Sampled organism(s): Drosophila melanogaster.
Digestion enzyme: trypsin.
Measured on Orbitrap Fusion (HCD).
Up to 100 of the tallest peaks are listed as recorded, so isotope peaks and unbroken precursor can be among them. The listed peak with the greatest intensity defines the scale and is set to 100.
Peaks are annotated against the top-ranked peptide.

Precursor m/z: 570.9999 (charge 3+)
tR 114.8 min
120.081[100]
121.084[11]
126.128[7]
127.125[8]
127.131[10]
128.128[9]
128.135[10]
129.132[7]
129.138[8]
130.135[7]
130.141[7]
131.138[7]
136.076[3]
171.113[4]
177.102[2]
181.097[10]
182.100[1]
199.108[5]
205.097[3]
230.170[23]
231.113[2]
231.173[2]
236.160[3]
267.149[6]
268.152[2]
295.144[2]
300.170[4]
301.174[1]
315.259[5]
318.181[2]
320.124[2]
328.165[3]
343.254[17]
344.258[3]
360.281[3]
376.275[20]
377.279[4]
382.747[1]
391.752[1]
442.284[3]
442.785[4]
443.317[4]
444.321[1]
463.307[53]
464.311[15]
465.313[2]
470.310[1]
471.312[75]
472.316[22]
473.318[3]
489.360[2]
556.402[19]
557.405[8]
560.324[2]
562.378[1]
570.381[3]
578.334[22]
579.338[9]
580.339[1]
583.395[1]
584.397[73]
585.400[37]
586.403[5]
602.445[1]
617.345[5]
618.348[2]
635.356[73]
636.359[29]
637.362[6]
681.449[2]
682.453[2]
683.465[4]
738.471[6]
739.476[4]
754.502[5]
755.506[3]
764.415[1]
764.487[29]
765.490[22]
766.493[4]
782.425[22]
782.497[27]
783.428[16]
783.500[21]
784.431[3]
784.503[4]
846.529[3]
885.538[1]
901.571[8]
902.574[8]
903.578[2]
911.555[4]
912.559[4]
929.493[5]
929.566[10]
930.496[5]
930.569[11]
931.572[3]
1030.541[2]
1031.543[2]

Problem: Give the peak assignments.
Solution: y1 +K(tmt) (376.275) | y2 +S (463.307) | y3 +D (578.334) | y4 +G (635.356) | y4^2 (318.181) | y5 +F (782.425) | y6 +F (929.493) | y7 +T (1030.541) | b1 +(tmt)-I (343.254) | b2 +Q (471.312) | b3 +I (584.397) | b4 +P (681.449) | b5 +T (782.497) | b6 +F (929.566) | y3-H2O (560.324) | y4-H2O (617.345) | y5-H2O (764.415) | b5-H2O (764.487) | b6-H2O (911.555) | a1 (315.259) | a2 (443.317) | a3 (556.402) | a5 (754.502) | a6 (901.571) | internal-PT-CO (171.113) | internal-FG-CO (177.102) | internal-PT-H2O (181.097) | internal-PT (199.108) | internal-FG (205.097) | internal-FF-CO (267.149) | internal-FF (295.144) | internal-FGD (320.124) | imm. F (120.081) | cleaved tag (230.170) | tag reporter (126.128) | tag reporter (127.125) | tag reporter (127.131) | tag reporter (128.128) | tag reporter (128.135) | tag reporter (129.132) | tag reporter (129.138) | tag reporter (130.135) | tag reporter (130.141) | tag reporter (131.138) | imm. F iso1 (121.084) | internal-PT-H2O iso1 (182.100) | cleaved tag iso1 (231.173) | internal-FF-CO iso1 (268.152) | b1 iso1 (344.258) | y1 iso1 (377.279) | a2 iso1 (444.321) | y2 iso1 (464.311) | y2 iso2 (465.313) | b2 iso1 (472.316) | b2 iso2 (473.318) | a3 iso1 (557.405) | y3 iso1 (579.338) | y3 iso2 (580.339) | b3 iso1 (585.400) | b3 iso2 (586.403) | y4-H2O iso1 (618.348) | y4 iso1 (636.359) | y4 iso2 (637.362) | a5 iso1 (755.506) | b5-H2O iso1 (765.490) | b5-H2O iso2 (766.493) | y5 iso1 (783.428) | b5 iso1 (783.500) | y5 iso2 (784.431) | b5 iso2 (784.503) | a6 iso1 (902.574) | a6 iso2 (903.578) | b6-H2O iso1 (912.559) | y6 iso1 (930.496) | b6 iso1 (930.569) | b6 iso2 (931.572) | y7 iso1 (1031.543)

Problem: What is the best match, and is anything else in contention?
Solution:
  (tmt)-IQIPTFFGDSK(tmt) (0.99)

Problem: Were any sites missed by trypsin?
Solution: Zero missed sites.